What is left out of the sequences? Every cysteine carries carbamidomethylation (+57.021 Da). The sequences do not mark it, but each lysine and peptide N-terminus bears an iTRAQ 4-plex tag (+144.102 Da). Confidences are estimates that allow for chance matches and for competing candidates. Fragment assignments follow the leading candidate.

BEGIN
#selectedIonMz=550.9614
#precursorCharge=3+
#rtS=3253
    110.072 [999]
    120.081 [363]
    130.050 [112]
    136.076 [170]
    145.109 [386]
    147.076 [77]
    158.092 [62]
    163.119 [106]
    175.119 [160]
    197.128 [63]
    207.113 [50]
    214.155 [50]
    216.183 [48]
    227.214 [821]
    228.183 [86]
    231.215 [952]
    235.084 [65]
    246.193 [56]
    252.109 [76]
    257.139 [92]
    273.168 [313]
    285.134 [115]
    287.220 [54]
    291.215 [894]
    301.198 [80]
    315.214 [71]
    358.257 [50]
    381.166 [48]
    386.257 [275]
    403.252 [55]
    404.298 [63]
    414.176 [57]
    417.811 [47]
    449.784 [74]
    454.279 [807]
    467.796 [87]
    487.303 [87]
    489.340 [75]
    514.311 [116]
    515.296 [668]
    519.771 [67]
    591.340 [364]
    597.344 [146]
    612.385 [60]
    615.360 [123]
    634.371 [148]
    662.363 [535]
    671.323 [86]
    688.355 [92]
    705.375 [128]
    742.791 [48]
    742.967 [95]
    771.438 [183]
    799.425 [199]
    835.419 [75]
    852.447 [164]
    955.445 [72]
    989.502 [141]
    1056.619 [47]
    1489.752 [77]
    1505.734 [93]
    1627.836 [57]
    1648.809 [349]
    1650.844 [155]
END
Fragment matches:
  291.215 y1 +K
  454.279 y2 +Y
  591.340 y3 +H
  705.375 y4 +N
  852.447 y5 +F
  989.502 y6 +H
  273.168 b1 +Q
  386.257 b2 +I
  515.296 b3 +E
  662.363 b4 +F
  799.425 b5 +H
  688.355 y4-NH3
  835.419 y5-NH3
  358.257 a2
  487.303 a3
  634.371 a4
  252.109 int NH
  257.139 int FH-CO
  285.134 int FH
  414.176 int EFH
  110.072 immonium H
  120.081 immonium F
  136.076 immonium Y
  145.109 intact tag
Peptide call: QIEFHFNHYK
Assignment confidence: 99%
Modifications: only the fixed ones
Molecular formula: C73[13C]6H111N19[15N]2O18
Precursor error: +4.0 ppm
Matched intensity: 58%
Bond coverage: 9 of 9
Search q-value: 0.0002
Source protein: Inorganic pyrophosphatase (ppa, A0A1D3IZ32)
Location: 134-143

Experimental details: Derived from Neisseria gonorrhoeae. Sample details: material: cells; medium: GC agar; time: 20 h growth; extract: whole-cell lysate, tryptic peptides; itraq channels: reference strain ATCC 49226 (114) and three cephalosporin-resistant clinical isolates (115, 116, 117). The protease used was trypsin. Instrument = Q Exactive.